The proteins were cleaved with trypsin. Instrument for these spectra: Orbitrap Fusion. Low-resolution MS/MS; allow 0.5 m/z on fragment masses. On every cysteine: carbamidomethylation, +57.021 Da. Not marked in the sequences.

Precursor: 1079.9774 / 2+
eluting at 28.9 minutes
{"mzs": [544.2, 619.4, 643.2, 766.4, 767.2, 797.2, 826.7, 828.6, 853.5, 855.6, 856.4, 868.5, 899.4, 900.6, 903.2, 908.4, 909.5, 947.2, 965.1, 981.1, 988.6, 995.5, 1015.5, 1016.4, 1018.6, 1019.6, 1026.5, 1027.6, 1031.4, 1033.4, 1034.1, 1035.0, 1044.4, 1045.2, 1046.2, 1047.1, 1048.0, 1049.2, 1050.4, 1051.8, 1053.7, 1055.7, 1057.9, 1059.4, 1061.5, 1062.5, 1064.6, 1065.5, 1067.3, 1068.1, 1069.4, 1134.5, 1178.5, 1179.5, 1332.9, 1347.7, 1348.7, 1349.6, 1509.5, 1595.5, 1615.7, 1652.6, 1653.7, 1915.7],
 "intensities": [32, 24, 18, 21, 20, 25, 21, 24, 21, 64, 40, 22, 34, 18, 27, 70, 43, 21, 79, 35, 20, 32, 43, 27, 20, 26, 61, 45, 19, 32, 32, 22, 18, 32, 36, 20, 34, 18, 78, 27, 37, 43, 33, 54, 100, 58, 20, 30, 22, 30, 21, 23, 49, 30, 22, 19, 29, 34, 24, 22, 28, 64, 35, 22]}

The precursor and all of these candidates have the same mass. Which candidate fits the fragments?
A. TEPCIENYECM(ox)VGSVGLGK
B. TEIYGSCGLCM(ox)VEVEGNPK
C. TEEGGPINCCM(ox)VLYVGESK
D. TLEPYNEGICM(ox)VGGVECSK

TEIYGSCGLCM(ox)VEVEGNPK (B). Looking at matched b and y ions, we get 1 for A, 14 for B, 2 for C and 1 for D.

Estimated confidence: near certain
What each peak is:
- 544.2: y5
- 643.2: y6
- 826.7: y15++
- 908.4: y16++
- 965.1: y17++
- 981.1: b9
- 1018.6: y9
- 1178.5: y10
- 1179.5: y10 13C
- 1348.7: y12
- 1595.5: y14
- 1615.7: b14
- 1652.6: y15
- 1653.7: y15 13C
- 1915.7: b17